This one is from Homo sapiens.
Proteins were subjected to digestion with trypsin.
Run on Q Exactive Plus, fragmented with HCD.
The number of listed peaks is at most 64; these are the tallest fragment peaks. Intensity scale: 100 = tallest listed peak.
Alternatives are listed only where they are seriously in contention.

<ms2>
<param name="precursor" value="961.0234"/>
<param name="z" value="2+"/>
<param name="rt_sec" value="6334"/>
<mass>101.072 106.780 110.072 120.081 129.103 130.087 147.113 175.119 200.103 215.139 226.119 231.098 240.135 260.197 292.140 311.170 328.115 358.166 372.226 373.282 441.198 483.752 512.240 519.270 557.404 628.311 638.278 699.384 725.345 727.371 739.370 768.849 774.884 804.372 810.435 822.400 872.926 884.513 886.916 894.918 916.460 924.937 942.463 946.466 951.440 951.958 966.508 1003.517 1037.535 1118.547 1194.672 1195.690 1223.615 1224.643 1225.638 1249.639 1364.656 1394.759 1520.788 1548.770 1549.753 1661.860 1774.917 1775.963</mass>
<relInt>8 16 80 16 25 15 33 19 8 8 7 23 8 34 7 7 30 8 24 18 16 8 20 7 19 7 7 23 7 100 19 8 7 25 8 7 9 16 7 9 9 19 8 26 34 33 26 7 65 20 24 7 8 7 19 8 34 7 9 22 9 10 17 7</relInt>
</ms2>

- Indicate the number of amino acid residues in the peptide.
  Residue count: 19.

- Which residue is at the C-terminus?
  Residue: lysine (K).

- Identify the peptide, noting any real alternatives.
  REEAAAVPAAAPDDLALLK, almost certain

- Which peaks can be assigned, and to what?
  727.371 = b7; 1037.535 = b11; 1364.656 = b14; 260.197 = y2; 147.113 = y1; 328.115 = internal-PDD; 966.508 = b10; 129.103 = y1-H2O; 1194.672 = y12; 699.384 = a7; 1548.770 = b16; 512.240 = internal-PDDLA; 739.370 = b15++; 557.404 = y5; 373.282 = y3; 1774.917 = b18; 884.513 = y8; 441.198 = internal-PDDL; 130.087 = y1-NH3; 1661.860 = b17; 240.135 = internal-PAA; 1249.639 = b13; 483.752 = b10++; 628.311 = b6; 774.884 = b16++; 311.170 = internal-PAAA; 519.270 = b11++

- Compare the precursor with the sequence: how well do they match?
  Theoretical m/z = 961.0231, thus error = +0.3 ppm.